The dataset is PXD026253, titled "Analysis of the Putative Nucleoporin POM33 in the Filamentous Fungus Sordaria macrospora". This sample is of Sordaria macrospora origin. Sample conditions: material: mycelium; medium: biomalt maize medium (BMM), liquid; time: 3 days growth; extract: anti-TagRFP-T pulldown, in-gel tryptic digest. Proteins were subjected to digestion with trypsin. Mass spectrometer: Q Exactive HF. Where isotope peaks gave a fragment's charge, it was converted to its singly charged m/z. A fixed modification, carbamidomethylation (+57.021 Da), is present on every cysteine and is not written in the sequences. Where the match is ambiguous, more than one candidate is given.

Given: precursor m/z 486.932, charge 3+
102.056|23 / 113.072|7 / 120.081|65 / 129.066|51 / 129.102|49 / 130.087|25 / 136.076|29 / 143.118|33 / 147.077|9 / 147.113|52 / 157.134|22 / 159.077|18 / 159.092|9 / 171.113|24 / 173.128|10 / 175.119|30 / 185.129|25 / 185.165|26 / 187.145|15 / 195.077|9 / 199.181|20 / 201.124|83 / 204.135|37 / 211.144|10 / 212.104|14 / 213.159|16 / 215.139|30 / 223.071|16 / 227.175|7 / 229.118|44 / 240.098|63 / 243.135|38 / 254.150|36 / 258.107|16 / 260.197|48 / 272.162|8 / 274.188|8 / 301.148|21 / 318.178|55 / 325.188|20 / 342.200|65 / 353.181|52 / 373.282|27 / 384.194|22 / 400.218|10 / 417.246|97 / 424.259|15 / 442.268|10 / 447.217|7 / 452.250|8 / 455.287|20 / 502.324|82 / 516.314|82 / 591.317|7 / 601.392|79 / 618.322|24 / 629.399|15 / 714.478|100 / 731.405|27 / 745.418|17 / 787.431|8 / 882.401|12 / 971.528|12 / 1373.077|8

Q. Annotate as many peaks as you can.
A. {"147.113": "y1 +K", "204.135": "y2 +G", "318.178": "y3 +N", "417.246": "y4 +V", "516.314": "y5 +V", "629.399": "y6 +L", "159.077": "b2 +GT", "272.162": "b3 +I", "442.268": "b5 +AV", "129.102": "y1-H2O", "130.087": "y1-NH3", "301.148": "y3-NH3", "400.218": "y4-NH3", "254.150": "b3-H2O", "325.188": "b4-H2O", "424.259": "b5-H2O", "102.056": "Imm-E"}

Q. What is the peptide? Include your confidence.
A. GTIAVEGSDLVVNGK
Reliability: near certain